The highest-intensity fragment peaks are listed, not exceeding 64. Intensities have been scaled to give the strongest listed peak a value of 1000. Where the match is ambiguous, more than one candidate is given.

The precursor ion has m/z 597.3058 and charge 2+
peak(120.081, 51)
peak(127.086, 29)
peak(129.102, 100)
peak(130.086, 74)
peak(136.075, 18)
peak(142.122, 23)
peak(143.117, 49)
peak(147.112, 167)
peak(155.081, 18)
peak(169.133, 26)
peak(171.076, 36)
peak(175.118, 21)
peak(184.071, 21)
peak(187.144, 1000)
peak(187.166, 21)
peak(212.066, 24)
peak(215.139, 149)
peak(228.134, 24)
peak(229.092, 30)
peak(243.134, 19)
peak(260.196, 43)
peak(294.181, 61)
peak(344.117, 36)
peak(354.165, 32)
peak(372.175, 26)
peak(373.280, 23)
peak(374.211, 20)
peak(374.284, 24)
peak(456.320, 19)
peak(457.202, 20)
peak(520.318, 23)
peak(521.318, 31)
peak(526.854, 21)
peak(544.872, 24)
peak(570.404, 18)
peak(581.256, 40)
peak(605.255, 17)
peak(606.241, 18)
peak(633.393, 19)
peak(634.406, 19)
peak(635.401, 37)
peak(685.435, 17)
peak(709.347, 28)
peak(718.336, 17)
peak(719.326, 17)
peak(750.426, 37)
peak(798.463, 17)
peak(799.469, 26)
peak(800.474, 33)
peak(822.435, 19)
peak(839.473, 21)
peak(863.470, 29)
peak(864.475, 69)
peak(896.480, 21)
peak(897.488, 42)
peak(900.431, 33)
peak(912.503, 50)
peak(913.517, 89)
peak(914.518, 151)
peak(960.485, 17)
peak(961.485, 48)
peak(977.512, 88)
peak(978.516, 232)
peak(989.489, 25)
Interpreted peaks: y1 at 147.112, y2 at 294.181, y5 at 581.256, y6 at 709.347, y7 at 822.435, b2 at 243.134, b3 at 372.175, b8 at 900.431, y1-H2O at 129.102, y1-NH3 at 130.086, b3-H2O at 354.165, a2 at 215.139, F immonium at 120.081
Match: (fo)-ITEIKDGDFK 85%
Formula: C53H84N12O19
Monoisotopic mass: 1192.5976 Da
Explained intensity: 22%
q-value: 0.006
Protein: Decorin (DCN, P07585)
Organism: Homo sapiens

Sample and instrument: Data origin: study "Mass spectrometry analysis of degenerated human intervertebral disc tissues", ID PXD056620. Sampled organism(s): Homo sapiens. Recorded for this sample: material: intervertebral disc; clinical group: degenerative disc disease. Proteolysis was carried out with trypsin. Precursors were fragmented using HCD; instrument: Q Exactive HF.